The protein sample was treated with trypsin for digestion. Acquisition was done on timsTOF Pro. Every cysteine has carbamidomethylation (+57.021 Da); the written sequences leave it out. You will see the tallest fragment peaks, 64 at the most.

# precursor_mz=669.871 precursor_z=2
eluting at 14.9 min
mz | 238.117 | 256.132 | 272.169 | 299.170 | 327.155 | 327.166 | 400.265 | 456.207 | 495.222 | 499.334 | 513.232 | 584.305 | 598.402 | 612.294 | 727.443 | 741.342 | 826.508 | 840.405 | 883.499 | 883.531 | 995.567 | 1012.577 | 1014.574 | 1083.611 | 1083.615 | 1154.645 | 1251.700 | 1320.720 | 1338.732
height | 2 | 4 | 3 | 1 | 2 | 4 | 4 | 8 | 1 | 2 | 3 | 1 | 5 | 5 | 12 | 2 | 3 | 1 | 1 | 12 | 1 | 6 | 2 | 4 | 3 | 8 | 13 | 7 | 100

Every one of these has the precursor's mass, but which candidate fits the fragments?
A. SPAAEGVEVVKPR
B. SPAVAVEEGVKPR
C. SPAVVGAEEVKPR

Answer A: SPAAEGVEVVKPR. The number of matched b and y ions is 18 for A, 8 for B and 8 for C.

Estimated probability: 99%
Interpreted peaks: b3-18 at 238.117; b3 at 256.132; y2 at 272.169; a4 at 299.170; b4 at 327.166; y3 at 400.265; b5 at 456.207; b6-18 at 495.222; y4 at 499.334; b6 at 513.232; a7 at 584.305; y5 at 598.402; b7 at 612.294; y6 at 727.443; b8 at 741.342; y7 at 826.508; b9 at 840.405; y8 at 883.531; y9 at 1012.577; y10 at 1083.615; y11 at 1154.645; y12 at 1251.700; prec at 1338.732